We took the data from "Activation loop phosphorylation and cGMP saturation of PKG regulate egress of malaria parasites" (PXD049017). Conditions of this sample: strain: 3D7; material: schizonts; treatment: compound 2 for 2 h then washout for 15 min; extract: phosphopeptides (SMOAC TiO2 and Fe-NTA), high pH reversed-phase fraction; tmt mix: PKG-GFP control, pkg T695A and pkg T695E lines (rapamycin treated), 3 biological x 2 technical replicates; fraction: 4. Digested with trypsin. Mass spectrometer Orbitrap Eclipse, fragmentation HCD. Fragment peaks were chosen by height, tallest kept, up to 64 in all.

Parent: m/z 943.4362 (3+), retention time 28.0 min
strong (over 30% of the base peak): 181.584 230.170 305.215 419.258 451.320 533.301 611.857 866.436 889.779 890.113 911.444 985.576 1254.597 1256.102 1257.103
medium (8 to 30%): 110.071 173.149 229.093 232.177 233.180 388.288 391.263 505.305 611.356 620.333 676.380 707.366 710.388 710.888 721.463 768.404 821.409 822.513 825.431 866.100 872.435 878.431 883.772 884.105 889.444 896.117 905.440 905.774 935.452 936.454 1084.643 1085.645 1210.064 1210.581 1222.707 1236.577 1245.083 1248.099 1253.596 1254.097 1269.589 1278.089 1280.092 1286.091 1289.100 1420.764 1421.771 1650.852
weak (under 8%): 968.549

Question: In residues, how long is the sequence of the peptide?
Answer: Its length is 18 residues.

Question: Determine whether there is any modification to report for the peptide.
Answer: Reportable modification: yes; a TMTpro tag on the N-terminus, oxidation on M7, phosphorylation on S10 and a TMTpro tag on K18.

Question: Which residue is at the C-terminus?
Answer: Lysine, written K.

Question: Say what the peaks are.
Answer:
| m/z | ion |
|---|---|
| 451.320 | y1 |
| 721.463 | y3 |
| 822.513 | y4 |
| 985.576 | y5 |
| 1084.643 | y6 |
| 611.356 | y7²⁺ |
| 419.258 | b1 |
| 533.301 | b2 |
| 620.333 | b3 |
| 707.366 | b4 |
| 821.409 | b5 |
| 935.452 | b6 |
| 968.549 | y5-NH3 |
| 710.388 | y9-H3PO4²⁺ |
| 391.263 | a1 |
| 505.305 | a2 |
| 110.071 | imm H |
| 305.215 | cleaved tag |
| 936.454 | b6 M+1 |

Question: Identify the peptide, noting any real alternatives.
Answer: [+304.2071]-NNSSNNM[+15.9949]NDS[+79.9663]EHVYTNRK[+304.2071]
Assignment confidence: very high

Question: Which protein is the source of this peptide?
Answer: Uncharacterized protein (PF3D7_1435600, Q8ILA8), residues 1566 to 1583.

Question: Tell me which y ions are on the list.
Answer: y1, y3, y4, y5, y6 and y7.